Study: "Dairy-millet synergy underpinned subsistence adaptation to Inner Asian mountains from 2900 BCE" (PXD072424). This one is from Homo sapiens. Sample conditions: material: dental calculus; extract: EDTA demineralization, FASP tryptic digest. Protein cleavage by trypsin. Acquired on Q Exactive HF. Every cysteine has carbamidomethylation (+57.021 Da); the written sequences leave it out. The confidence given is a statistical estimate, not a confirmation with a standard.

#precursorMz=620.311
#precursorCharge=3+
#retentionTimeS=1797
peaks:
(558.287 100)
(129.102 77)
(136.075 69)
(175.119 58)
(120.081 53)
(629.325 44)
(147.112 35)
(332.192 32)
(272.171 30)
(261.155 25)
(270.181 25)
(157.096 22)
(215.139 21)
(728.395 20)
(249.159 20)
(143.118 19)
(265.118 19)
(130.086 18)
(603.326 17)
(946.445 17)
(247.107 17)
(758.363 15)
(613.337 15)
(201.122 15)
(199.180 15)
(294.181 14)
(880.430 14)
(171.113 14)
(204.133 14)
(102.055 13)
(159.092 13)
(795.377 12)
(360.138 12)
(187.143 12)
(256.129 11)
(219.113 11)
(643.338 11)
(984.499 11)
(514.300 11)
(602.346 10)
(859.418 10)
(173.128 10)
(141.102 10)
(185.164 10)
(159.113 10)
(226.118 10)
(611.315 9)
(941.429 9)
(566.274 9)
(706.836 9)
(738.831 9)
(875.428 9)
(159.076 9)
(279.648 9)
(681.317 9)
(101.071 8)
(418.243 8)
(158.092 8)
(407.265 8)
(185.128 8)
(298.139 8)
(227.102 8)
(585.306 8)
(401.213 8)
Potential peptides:
1. VIAVVMDM[Oxidation]FTDVDIFK, 80%
2. VIAVVM[Oxidation]DMFTDVDIFK, 5%
The peaks do not settle the modification site.
Protein: Protein FAM83G (FAM83G, A6ND36); Protein positions: 175-190; Precursor neutral mass: 1857.911 Da
Annotated peaks for the leading candidate: 147.112 is y1 | 294.181 is y2 | 407.265 is y3 | 204.133 is y3^2+ | 984.499 is y8 | 566.274 is y9^2+ | 738.831 is y12^2+ | 880.430 is y15^2+ | 728.395 is b7 | 875.428 is b8 | 129.102 is y1-18 | 130.086 is y1-17 | 706.836 is y12-64^2+ | 185.164 is a2 | 120.081 is Imm-F